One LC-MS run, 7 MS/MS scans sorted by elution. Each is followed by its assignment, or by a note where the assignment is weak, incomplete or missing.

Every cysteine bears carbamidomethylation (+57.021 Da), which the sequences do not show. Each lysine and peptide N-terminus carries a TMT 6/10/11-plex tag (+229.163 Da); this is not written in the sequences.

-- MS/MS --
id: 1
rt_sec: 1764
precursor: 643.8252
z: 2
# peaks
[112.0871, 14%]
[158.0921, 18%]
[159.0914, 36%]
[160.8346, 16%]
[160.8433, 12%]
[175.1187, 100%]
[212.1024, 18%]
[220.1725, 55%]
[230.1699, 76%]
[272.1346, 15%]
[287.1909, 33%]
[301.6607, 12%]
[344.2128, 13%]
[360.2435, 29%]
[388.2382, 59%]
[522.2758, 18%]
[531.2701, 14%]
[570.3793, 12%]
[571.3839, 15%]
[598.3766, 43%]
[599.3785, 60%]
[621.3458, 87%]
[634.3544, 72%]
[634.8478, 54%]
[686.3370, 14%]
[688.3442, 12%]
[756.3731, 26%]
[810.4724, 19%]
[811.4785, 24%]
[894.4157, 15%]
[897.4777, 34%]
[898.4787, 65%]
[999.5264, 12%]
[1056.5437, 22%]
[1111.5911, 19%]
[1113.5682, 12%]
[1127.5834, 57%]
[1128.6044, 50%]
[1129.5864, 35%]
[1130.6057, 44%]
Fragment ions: 175.1187 is y1 | 531.2701 is y5 | 894.4157 is y8 | 522.2758 is b2 | 756.3731 is b4 | 158.0921 is y1-NH3 | 112.0871 is imm. R-NH3 | 230.1699 is tag ion
Possible identities:
  YESFPMAGR	90%
Theoretical neutral mass: 1285.6328 Da

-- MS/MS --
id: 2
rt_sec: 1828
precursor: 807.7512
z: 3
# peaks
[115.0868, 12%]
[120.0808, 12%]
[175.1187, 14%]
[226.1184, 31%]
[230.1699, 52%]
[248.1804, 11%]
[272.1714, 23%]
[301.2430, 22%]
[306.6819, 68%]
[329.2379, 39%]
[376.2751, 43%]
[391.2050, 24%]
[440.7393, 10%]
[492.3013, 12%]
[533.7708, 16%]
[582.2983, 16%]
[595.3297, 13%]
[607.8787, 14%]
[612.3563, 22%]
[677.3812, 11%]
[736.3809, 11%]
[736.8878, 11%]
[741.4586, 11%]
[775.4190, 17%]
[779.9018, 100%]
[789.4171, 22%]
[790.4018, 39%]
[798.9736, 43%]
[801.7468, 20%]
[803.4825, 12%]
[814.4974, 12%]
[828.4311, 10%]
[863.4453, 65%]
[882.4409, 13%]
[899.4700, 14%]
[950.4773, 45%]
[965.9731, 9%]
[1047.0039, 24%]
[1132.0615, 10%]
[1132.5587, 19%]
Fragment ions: 175.1187 is y1 | 272.1714 is y2 | 612.3563 is y5 | 306.6819 is y5++ | 828.4311 is y7 | 899.4700 is y8 | 736.3809 is y13++ | 779.9018 is y14++ | 1047.0039 is y19++ | 329.2379 is b1 | 492.3013 is b2 | 677.3812 is b4 | 863.4453 is b6 | 950.4773 is b7 | 595.3297 is y5-NH3 | 882.4409 is y8-NH3 | 301.2430 is a1 | 801.7468 is prec-H2O+++ | 226.1184 is internal PQ | 120.0808 is imm. F | 230.1699 is tag ion | 736.8878 is y13++ iso1
Possible identities:
  VYGQADSPQFSLASEPSRPR	99%
Theoretical neutral mass: 2420.2287 Da

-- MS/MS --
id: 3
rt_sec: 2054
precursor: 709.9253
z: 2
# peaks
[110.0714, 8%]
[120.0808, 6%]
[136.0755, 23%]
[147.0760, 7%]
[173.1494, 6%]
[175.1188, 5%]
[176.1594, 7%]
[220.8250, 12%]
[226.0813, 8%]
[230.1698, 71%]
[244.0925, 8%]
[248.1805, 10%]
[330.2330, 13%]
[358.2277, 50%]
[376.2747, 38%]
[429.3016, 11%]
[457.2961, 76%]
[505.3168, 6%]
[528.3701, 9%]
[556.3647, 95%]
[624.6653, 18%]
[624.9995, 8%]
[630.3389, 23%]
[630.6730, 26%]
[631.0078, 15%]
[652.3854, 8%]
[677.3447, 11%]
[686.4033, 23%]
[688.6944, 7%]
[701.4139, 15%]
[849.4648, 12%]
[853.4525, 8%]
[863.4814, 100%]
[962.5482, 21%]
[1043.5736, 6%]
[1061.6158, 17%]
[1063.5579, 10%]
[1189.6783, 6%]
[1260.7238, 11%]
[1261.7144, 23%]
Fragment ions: 376.2747 is y1 | 505.3168 is y2 | 652.3854 is y3 | 863.4814 is y5 | 962.5482 is y6 | 1061.6158 is y7 | 358.2277 is b1 | 457.2961 is b2 | 556.3647 is b3 | 1043.5736 is b7 | 330.2330 is a1 | 429.3016 is a2 | 528.3701 is a3 | 701.4139 is prec-NH3++ | 120.0808 is imm. F | 230.1698 is tag ion
Possible identities:
  QVVPNFEK	99%
Theoretical neutral mass: 1417.8335 Da

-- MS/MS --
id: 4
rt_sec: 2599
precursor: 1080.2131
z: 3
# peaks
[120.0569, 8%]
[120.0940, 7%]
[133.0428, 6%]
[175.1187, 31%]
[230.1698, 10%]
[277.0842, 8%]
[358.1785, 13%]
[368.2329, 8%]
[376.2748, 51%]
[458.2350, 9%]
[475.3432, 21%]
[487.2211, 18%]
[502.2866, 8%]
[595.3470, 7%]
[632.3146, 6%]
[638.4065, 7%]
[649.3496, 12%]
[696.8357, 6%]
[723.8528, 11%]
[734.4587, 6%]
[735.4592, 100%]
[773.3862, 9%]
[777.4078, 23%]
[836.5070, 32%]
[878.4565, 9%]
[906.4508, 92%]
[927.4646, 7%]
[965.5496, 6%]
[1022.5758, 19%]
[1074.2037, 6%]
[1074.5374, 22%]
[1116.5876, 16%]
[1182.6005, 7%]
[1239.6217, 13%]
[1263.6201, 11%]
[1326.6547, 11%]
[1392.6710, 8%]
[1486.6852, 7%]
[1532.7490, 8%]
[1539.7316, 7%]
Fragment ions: 175.1187 is y1 | 458.2350 is y4 | 595.3470 is y8++ | 927.4646 is y22+++ | 723.8528 is b10++ | 773.3862 is b11++ | 1532.7490 is b23++ | 1074.2037 is prec-H2O+++ | 1074.5374 is prec-NH3+++ | 133.0428 is imm. C(cam) | 230.1698 is tag ion
Possible identities:
  NDRPNFCEALVTCGGELFNKPADR	60%
Another precursor seems to contribute: GSQFQEPLM[Oxidation]EFSGACSGCGETPYVK/3 at m/z 1080.84, with 376.2748 is y1 | 475.3432 is y2 | 638.4065 is y3 | 649.3496 is b4 | 735.4592 is y4 | 777.4078 is b5 | 836.5070 is y5 | 906.4508 is b6 | 965.5496 is y6 | 1022.5758 is y7 | 1116.5876 is b8 | 1182.6005 is y8 | 1239.6217 is y9 | 1263.6201 is b9 | 1326.6547 is y10 | 1392.6710 is b10 | 1486.6852 is y11 | 1539.7316 is b11

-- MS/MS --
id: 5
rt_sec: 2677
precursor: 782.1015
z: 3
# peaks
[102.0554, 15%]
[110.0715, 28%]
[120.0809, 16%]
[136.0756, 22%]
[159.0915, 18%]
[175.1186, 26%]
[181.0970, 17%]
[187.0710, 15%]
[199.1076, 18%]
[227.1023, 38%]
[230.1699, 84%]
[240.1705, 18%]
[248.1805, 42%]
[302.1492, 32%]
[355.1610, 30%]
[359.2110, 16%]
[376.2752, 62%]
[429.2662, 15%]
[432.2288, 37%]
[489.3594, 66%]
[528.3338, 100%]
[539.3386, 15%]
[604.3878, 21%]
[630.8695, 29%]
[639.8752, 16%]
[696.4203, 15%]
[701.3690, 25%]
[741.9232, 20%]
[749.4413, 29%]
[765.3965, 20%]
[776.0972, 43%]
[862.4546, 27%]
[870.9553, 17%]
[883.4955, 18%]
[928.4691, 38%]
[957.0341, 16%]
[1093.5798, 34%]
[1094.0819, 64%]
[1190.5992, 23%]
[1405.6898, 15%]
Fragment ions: 376.2752 is y1 | 489.3594 is y2 | 604.3878 is y3 | 883.4955 is y11++ | 957.0341 is y12++ | 432.2288 is b2 | 765.3965 is b5 | 870.9553 is b11++ | 928.4691 is b12++ | 776.0972 is prec-H2O+++ | 120.0809 is imm. F | 159.0915 is imm. W | 230.1699 is tag ion
Possible identities:
  SDFSVIGM[Oxidation]WKDDIK	90%
Theoretical neutral mass: 2343.2753 Da

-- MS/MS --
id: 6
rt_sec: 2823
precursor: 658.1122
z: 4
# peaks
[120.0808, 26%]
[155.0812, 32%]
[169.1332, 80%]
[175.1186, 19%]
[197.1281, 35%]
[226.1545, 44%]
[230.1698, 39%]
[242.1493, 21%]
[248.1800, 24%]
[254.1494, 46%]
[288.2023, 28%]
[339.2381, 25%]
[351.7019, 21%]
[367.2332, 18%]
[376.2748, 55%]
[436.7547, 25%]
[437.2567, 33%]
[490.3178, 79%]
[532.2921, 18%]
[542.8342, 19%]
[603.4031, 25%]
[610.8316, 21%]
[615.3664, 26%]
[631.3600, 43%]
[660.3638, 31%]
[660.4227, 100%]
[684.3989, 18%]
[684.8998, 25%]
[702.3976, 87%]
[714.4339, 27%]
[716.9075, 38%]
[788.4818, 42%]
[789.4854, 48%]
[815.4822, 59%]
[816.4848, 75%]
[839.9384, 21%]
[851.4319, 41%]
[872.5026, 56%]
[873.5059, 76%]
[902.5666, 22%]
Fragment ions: 175.1186 is y1 | 851.4319 is y15++ | 615.3664 is b4 | 714.4339 is b5 | 230.1698 is tag ion
Possible identities:
  QGSLVITPGDREDIILSCLASR	60%

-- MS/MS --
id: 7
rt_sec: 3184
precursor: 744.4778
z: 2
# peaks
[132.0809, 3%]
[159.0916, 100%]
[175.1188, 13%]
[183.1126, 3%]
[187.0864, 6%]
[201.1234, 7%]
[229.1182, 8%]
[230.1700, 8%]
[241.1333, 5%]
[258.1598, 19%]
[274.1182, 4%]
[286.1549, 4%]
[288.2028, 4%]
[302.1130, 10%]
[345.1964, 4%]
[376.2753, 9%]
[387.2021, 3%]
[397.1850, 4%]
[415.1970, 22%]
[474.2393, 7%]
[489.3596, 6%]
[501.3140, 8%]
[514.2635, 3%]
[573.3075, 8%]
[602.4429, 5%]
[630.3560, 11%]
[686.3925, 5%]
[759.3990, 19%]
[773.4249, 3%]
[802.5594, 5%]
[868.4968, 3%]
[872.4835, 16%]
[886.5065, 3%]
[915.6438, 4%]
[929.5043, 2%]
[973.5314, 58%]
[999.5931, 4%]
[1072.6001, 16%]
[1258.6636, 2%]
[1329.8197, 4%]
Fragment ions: 376.2753 is y1 | 489.3596 is y2 | 602.4429 is y3 | 802.5594 is y5 | 915.6438 is y6 | 345.1964 is b1 | 474.2393 is b2 | 573.3075 is b3 | 686.3925 is b4 | 773.4249 is b5 | 886.5065 is b6 | 999.5931 is b7 | 868.4968 is b6-H2O | 230.1700 is tag ion
Possible identities:
  DEVISIILK	99%
Theoretical neutral mass: 1486.9376 Da

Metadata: Organism of origin: Oceanidesulfovibrio marinus. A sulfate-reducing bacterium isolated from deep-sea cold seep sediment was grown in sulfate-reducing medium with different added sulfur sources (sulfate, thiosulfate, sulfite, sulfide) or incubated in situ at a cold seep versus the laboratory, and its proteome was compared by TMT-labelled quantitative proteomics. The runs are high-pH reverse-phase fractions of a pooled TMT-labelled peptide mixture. Recorded for this sample: run type: fraction series; strain: CS1; material: cells. The enzyme used for digestion was trypsin. The instrument in this experiment was Q Exactive Plus; ions were fragmented by HCD.